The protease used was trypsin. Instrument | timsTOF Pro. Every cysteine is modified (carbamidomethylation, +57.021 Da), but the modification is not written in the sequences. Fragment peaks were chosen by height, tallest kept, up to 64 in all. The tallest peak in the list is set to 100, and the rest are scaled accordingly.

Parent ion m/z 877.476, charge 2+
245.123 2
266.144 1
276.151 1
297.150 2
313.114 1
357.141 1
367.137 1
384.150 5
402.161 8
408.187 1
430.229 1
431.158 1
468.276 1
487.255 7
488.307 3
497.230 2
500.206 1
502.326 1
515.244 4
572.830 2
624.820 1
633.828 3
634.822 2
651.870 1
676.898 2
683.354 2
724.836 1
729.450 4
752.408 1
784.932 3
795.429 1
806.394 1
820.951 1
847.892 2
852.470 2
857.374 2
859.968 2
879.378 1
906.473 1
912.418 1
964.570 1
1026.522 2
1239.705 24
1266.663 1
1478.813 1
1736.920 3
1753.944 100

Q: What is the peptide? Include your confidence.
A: GGASEIPYHIIQVLEK
Match probability: 99%

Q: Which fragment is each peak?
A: y2 276.151 | y4 488.307 | y6 729.450 | y10 1239.705 | y11²⁺ 676.898 | y13²⁺ 784.932 | b5 402.161 | b6 515.244 | b9 912.418 | b12 1266.663 | b12²⁺ 633.828 | b13²⁺ 683.354 | b14 1478.813 | b5-H2O 384.150 | b6-H2O 497.230 | b12-H2O²⁺ 624.820 | b15-H2O²⁺ 795.429 | prec 1753.944 | PYHIIQ internal 752.408

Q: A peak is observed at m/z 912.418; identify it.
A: At m/z 912.418: b9, corresponding to the first 9 residues (GGASEIPYH), charge 1+.

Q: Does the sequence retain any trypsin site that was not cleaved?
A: No missed sites.